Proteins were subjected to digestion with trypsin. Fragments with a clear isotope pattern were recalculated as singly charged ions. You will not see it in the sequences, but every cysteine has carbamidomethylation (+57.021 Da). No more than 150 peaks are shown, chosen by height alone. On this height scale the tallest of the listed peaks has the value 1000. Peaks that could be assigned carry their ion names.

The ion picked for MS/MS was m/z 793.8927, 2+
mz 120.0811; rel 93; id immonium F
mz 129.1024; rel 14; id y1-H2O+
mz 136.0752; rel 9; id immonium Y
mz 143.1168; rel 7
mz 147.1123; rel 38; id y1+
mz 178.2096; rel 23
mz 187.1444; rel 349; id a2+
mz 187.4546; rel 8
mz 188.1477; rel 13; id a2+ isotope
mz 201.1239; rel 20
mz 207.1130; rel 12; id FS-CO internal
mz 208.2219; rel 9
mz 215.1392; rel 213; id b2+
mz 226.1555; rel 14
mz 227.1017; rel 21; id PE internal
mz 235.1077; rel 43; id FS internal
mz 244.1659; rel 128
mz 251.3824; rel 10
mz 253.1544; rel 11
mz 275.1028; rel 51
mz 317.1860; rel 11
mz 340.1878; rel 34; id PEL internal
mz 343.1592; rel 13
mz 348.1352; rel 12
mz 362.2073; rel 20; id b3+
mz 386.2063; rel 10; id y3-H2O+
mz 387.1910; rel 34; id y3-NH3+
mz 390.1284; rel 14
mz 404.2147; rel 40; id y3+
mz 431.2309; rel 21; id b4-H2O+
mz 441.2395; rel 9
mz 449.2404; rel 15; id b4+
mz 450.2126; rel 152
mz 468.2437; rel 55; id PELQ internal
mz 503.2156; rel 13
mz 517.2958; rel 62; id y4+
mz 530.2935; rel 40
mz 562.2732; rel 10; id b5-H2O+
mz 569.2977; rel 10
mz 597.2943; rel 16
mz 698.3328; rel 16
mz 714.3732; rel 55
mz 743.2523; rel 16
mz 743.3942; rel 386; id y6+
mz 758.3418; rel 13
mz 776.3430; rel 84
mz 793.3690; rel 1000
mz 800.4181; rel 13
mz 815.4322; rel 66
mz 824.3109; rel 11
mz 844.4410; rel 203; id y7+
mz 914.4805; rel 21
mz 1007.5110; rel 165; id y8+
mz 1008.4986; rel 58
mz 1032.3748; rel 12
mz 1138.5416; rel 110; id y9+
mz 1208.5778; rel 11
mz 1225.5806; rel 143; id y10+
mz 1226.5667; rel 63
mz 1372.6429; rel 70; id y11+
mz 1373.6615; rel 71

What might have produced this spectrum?
TLFSMYTPELQEK (confidence 99%)

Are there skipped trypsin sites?
It has none.

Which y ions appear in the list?
y1, y3, y4, y6, y7, y8, y9, y10 and y11.

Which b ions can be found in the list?
b2, b3 and b4.